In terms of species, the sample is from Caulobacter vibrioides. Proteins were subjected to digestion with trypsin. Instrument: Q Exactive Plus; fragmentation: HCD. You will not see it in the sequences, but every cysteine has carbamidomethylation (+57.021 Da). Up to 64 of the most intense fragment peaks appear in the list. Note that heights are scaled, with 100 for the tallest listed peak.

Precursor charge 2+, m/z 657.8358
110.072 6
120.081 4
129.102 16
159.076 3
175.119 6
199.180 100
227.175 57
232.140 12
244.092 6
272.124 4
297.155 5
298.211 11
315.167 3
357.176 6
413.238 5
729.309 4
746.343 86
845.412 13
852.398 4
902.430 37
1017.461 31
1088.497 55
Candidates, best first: {"LLADGVSPSNEGR": 0.99}
Monoisotopic mass: 1313.6575 Da; Bonds covered: 7 of 12; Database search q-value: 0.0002; Precursor neutral mass: 1313.657 Da; Cleavage: one end was not made by the enzyme; Order not fixed by the main ion series: S7-E11
Ion assignments: {"y1 +R": 175.119, "y2 +G": 232.140, "y7": 746.343, "y8 +V": 845.412, "y9 +G": 902.430, "y10 +D": 1017.461, "y11 +A": 1088.497, "b2 +LL": 227.175, "b3 +A": 298.211, "b4 +D": 413.238, "y7-NH3": 729.309, "a2": 199.180, "internal NE": 244.092, "internal DGV": 272.124, "internal LADG": 357.176}